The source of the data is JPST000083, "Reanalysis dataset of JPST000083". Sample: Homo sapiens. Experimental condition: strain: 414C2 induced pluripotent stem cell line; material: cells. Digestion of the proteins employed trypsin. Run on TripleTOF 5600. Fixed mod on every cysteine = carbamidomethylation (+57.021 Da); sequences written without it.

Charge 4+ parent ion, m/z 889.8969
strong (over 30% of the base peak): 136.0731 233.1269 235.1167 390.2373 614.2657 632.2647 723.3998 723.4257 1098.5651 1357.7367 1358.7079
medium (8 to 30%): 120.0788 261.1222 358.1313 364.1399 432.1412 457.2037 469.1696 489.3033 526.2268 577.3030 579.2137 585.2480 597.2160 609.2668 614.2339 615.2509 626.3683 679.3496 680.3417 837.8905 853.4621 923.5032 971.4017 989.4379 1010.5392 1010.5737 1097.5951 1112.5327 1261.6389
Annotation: 120.0788 (immonium F) | 390.2373 (y4) | 469.1696 (b6-H2O) | 489.3033 (y5) | 615.2509 (b7) | 626.3683 (y6) | 679.3496 (y13^2+) | 723.4257 (y7) | 923.5032 (y9) | 1010.5392 (y10)
Peptide call: (-17.03)-QGSGSSQPM(+15.99)EVQEGYGFGSGDDPYSSAEPHVSGVK
How sure: 0.60
Competing matches: another sequence or form (0.40)